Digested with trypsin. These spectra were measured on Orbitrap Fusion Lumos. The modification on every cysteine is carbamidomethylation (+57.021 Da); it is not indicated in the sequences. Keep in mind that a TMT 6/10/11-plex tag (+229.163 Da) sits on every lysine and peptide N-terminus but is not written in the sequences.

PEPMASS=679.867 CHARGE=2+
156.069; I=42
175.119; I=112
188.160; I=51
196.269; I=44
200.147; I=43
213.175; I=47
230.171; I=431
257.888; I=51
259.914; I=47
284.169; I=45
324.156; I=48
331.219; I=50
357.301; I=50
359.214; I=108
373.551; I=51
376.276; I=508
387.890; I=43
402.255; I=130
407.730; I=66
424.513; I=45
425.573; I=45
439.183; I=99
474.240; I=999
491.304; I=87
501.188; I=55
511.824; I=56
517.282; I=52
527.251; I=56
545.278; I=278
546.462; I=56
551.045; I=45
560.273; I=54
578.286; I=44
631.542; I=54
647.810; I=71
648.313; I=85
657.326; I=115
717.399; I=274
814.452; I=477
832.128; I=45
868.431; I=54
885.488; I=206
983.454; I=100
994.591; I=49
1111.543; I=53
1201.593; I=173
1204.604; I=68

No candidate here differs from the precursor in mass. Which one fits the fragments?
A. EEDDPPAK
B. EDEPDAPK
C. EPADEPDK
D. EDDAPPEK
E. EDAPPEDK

Best fit: E
Count of matched b and y ions: 3 for A, 5 for B, 6 for C, 5 for D and 11 for E.

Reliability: secure, 99%
Marked peaks: b2 474.240 | y1 376.276 | y5 814.452 | tag ion 230.171 | b3 545.278 | y4 717.399 | y6 885.488 | b1 359.214 | b7 983.454 | int PPED 439.183 | y2 491.304 | y5++ 407.730 | b6 868.431 | a3 517.282 | a1 331.219 | int PPE 324.156